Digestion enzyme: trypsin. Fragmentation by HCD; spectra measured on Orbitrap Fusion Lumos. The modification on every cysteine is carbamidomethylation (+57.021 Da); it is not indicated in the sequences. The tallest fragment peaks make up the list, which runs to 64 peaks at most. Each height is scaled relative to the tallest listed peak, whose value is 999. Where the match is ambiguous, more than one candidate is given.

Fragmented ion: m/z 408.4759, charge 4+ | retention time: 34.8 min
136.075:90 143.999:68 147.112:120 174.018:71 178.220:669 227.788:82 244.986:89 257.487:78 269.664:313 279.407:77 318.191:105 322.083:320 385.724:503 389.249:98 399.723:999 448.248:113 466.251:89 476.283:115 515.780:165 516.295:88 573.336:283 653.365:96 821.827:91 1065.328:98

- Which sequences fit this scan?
  RRPQPYPYPSK(+114.04)K [secure]

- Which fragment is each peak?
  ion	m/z
y1	147.112
y2	389.249
y3	476.283
y4	573.336
b4²⁺	269.664
b5²⁺	318.191
b6²⁺	399.723
b7²⁺	448.248
imm(Y)	136.075

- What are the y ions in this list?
  y1, y2, y3 and y4.

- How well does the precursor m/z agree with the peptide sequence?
  Calculated m/z 408.4758 implies an error of +0.3 ppm.

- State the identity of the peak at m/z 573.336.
  The ion y4 gives the peak at m/z 573.336; it corresponds to the last 4 residues (PSKK), charge 1+.